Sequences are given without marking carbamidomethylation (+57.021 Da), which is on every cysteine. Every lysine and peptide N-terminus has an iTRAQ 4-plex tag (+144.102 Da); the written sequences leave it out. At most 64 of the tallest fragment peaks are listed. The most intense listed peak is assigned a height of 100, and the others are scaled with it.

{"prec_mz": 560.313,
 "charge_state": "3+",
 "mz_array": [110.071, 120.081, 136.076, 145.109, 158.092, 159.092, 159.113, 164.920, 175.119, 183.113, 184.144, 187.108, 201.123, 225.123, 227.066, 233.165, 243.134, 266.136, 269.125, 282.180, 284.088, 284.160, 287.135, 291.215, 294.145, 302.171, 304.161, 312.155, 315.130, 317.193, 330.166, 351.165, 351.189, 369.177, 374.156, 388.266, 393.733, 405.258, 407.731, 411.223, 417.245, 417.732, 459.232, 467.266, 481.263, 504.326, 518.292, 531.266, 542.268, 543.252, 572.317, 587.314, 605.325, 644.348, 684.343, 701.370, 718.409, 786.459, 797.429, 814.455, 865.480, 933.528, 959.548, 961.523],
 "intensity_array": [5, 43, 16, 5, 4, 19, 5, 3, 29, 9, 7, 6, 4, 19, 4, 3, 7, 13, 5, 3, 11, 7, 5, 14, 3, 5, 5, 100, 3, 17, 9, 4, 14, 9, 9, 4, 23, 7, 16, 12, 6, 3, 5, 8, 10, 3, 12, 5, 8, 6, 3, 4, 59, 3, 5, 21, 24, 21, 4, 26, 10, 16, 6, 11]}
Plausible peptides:
1) DRDIGLFLSTIER | 99%
PTMs: only the fixed ones
Chemical formula: C71[13C]3H123N20[15N]O23
Monoisotopic mass: 1677.9172 Da
Cleavages seen: 10 of 12
Protein: Outer dynein arm-docking complex subunit 1 (Odad1, Q3UX62)
Species: Mus musculus
Measured neutral mass: 1677.917 Da
Order not fixed by the main ion series: D1-D3
Ions assigned:
ion	m/z
y1	175.12
y2	304.16
y3	417.25
y4	518.29
y5	605.33
y6	718.41
y7	865.48
b3	531.27
b3^2	266.14
b4	644.35
b5	701.37
b5^2	351.19
b6	814.46
b6^2	407.73
b7	961.52
b7^2	481.26
y1-17	158.09
y2-17	287.14
y5-18	587.31
b5-17	684.34
b6-17	797.43
b9-18^2	572.32
a6	786.46
a7	933.53
internal LS-18	183.11
internal LS	201.12
internal IE-18	225.12
internal IE	243.13
internal LST-18	284.16
internal LST	302.17
imm(F)	120.08
cleaved tag	145.11

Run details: The sample under study is from Mus musculus. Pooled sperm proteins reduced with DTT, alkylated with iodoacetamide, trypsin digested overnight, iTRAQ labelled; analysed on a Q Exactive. Sample conditions: material: sperm; itraq mix: Cmtm4 knockout and wild type. The digestion used trypsin. Spectra from Q Exactive.